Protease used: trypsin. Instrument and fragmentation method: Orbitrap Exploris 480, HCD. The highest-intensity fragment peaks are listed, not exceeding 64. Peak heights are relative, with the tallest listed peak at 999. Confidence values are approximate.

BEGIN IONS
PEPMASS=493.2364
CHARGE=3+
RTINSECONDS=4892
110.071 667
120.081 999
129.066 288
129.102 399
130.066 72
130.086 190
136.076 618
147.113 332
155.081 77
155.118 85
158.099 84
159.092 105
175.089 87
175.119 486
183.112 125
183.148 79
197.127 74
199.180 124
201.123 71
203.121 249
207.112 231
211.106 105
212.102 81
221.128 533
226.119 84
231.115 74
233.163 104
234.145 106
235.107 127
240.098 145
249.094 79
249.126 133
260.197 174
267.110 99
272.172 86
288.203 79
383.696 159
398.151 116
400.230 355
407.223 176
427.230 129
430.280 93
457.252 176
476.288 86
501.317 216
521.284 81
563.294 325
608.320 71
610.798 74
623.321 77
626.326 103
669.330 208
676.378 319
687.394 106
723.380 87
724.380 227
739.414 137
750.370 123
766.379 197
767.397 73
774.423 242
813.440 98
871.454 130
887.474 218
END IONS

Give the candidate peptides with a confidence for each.
EQFMEHLYPQR
P(correct): 0.99

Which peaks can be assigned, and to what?
110.07 (H immonium) | 120.08 (F immonium) | 136.08 (Y immonium) | 175.12 (y1) | 240.10 (b2-H2O) | 398.15 (internal-MEH) | 400.23 (y3) | 407.22 (y6++) | 563.29 (y4) | 610.80 (y9++) | 676.38 (y5) | 813.44 (y6)

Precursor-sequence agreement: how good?
Since the calculated m/z is 493.2346, the error works out to +3.6 ppm.

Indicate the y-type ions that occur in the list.
y1, y3, y4, y5, y6 and y9.

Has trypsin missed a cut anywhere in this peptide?
Zero missed sites.

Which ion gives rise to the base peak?
Ion: F immonium. m/z: 120.081. Corresponds to the immonium ion of phenylalanine.